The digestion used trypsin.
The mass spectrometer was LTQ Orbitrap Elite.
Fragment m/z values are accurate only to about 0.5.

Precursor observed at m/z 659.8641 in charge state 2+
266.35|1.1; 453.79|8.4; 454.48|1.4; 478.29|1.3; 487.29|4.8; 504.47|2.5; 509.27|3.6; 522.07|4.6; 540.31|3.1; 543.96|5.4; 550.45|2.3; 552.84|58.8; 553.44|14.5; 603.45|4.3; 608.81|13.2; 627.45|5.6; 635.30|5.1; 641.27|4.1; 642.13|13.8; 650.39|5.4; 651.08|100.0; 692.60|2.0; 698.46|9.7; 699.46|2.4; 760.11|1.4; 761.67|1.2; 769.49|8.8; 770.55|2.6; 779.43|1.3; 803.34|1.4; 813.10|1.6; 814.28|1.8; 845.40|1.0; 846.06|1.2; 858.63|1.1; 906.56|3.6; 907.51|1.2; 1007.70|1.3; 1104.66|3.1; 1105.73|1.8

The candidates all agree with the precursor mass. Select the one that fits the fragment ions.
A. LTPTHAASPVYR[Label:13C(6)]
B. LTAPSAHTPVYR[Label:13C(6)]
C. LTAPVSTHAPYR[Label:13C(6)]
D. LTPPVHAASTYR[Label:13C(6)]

Option A. A count of matched b and y ions gives 14 for A, 6 for B, 3 for C and 5 for D.

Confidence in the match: 0.99
Ion assignments: prec-H2O++ 651.08 | y10++ 552.84 | y6+ 698.46 | y7+ 769.49 | y8++ 453.79 | y5+ 627.45 | y10-H2O++ 543.96 | y8+ 906.56 | y10+ 1104.66 | y4+ 540.31 | y7+ isotope 770.55 | y9++ 504.47 | y6+ isotope 699.46 | b5+ 550.45 | y10+ isotope 1105.73 | b8+ 779.43 | y8+ isotope 907.51